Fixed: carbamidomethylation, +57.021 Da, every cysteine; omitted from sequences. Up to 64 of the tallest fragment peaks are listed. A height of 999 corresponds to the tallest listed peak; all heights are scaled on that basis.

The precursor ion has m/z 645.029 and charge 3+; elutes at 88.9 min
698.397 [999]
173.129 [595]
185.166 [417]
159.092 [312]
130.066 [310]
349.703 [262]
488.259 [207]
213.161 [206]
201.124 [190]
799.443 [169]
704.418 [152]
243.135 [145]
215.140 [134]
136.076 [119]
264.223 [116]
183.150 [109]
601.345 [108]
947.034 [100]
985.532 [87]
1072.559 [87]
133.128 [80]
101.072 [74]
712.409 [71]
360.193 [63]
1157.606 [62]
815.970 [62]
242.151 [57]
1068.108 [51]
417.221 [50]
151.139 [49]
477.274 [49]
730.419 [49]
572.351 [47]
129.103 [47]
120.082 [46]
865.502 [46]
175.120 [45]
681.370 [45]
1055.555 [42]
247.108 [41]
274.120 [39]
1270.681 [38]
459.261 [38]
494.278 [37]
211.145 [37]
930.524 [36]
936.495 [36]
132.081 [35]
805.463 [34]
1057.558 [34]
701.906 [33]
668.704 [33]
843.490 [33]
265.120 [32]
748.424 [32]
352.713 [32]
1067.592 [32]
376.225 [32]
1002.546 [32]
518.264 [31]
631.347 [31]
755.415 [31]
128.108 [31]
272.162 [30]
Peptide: VIYTLSALSWTPIAQNR, probability 99%
Matched intensity: 69%
Cleavages seen: 12 of 16
Organism: Homo sapiens
Observed mass: 1932.065 Da
Ion assignments: y6 (698.397), internal LS-CO (173.129), a2 (185.166), imm W (159.092), y6²⁺ (349.703), y4 (488.259), b2 (213.161), internal LS (201.124), y7 (799.443), internal TL (215.140), imm Y (136.076), internal PI-CO (183.150), y5 (601.345), y8 (985.532), y9 (1072.559), imm Q (101.072), y3 (417.221), b4 (477.274), b7-H2O (730.419), b5-H2O (572.351), y1 (175.120), y6-NH3 (681.370), internal YT-H2O (247.108), internal SW (274.120), b4-H2O (459.261), internal PI (211.145), internal YT (265.120), b7 (748.424), b3 (376.225), internal LSA (272.162)

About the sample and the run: Derived from Homo sapiens. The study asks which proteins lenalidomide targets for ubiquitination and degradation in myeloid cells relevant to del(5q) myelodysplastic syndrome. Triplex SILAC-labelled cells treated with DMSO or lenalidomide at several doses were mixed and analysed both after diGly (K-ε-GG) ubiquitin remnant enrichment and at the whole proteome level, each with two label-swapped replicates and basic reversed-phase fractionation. Sample conditions: extract: whole proteome; method: triplex SILAC (light/medium/heavy), basic reversed-phase fractionation, Q Exactive; silac mix: light DMSO, medium lenalidomide 1 uM, heavy lenalidomide 10 uM; fraction: 14. Digestion of the proteins employed trypsin. Fragmentation by HCD.